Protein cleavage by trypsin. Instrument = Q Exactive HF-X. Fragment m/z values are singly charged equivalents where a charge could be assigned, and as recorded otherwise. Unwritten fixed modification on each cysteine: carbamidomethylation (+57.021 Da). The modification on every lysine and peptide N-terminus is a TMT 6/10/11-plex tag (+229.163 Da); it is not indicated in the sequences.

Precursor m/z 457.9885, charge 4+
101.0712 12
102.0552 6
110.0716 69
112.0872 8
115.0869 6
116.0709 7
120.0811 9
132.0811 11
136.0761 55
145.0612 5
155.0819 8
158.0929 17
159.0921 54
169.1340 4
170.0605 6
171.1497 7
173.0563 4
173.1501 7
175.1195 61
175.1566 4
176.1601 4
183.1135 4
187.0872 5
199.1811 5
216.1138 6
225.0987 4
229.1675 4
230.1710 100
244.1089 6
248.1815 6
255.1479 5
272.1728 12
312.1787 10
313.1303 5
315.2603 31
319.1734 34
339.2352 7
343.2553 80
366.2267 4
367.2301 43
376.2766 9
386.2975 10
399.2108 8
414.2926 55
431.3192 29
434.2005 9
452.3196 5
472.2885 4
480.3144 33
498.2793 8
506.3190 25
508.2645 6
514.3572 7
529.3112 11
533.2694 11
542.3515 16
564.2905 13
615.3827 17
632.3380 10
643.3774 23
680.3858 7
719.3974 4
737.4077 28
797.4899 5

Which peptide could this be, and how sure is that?
LAQENGWGVM(+15.99)VSHR (confidence 99%)

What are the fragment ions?
101.07 is Q immonium | 102.06 is E immonium | 110.07 is H immonium | 112.09 is R-NH3 immonium | 158.09 is y1-NH3 | 159.09 is W immonium | 175.12 is y1 | 230.17 is intact tag | 312.18 is y2 | 315.26 is a1 | 343.26 is b1 | 386.30 is a2 | 399.21 is y3 | 414.29 is b2 | 498.28 is y4 | 514.36 is a3 | 542.35 is b3 | 680.39 is y6-CH4SO | 737.41 is y7-CH4SO

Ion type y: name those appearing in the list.
y1, y2, y3 and y4.

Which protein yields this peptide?
Gamma-enolase (ENO2, P09104), residues 359 to 372.

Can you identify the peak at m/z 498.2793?
m/z 498.2793 is y4: the last 4 residues (VSHR), charge 1+.